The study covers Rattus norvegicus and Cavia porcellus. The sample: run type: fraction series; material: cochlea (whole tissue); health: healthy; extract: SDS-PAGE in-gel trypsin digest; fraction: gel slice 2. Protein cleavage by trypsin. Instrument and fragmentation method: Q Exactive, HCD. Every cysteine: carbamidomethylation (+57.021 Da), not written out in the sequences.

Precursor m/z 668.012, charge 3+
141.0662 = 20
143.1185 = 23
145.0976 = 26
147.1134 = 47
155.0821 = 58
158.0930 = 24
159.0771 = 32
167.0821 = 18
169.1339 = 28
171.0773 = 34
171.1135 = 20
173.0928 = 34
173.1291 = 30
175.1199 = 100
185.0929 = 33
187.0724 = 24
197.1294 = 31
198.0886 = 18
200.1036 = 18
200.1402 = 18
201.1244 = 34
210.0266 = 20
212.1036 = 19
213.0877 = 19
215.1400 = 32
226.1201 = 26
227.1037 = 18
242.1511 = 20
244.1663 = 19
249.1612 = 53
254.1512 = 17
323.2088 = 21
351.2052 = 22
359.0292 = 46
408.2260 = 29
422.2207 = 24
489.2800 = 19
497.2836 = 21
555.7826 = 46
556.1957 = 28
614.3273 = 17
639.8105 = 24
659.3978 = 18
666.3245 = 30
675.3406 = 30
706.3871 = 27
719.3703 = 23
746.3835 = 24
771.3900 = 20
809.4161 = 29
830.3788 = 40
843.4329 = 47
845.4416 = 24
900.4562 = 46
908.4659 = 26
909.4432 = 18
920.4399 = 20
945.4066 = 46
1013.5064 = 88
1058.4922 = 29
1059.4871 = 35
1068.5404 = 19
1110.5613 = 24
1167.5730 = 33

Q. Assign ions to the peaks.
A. 158.0930 = y1-NH3; 159.0771 = a2; 175.1199 = y1; 187.0724 = b2; 226.1201 = int(GPA); 254.1512 = int(GPV); 351.2052 = int(PGPV); 408.2260 = int(PGPVG); 422.2207 = y8^2; 489.2800 = y4; 555.7826 = y11^2; 639.8105 = y13-NH3^2; 675.3406 = y6; 746.3835 = y7; 843.4329 = y8; 900.4562 = y9; 908.4659 = y19^2; 1013.5064 = y10; 1110.5613 = y11; 1167.5730 = y12

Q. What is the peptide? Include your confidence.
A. GEPGPVGIQGPP(+15.99)GPAGEEGKR
How sure: probable, 90%